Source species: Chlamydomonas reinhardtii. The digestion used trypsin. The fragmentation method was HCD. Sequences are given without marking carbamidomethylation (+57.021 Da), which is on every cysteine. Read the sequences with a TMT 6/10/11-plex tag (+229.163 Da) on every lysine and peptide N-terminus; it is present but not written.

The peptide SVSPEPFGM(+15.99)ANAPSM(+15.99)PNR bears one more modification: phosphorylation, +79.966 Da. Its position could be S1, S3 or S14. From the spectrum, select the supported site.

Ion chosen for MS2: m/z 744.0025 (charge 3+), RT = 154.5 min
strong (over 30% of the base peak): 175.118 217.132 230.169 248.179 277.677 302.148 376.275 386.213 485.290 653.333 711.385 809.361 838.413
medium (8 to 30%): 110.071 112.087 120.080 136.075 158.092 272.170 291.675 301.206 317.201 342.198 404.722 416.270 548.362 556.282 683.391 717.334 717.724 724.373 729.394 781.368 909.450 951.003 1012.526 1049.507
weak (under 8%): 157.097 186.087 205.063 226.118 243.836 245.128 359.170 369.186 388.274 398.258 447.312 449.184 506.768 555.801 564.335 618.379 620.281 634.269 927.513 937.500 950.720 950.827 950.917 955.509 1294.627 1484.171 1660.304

The peptide is SVS(+79.97)PEPFGM(+15.99)ANAPSM(+15.99)PNR; the site is S3. The ion evidence from b1 at 317.201 and b2 at 416.270 matches a modified S3 and not a modification on S1. The modification must be on S3, not on S14, to fit y6 2+ at 359.170, y6 at 717.334 and b5 at 809.361.

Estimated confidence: almost certain
Assignments:
112.087  imm. R-NH3
120.080  imm. F
158.092  y1-NH3
175.118  y1
230.169  whole tag
302.148  internal PFG
317.201  b1
359.170  y6 2+
369.186  y3-NH3
386.213  y3
388.274  a2
398.258  b2-H2O
416.270  b2
449.184  internal PFGM(+15.99)
485.290  b3-H3PO4
556.282  y5-CH4SO
620.281  y5
653.333  y6-CH4SO
711.385  b5-H3PO4
717.334  y6
724.373  y7-CH4SO
781.368  a5
809.361  b5
838.413  y8-CH4SO
909.450  y9-CH4SO
955.509  b7-H3PO4
1012.526  b8-H3PO4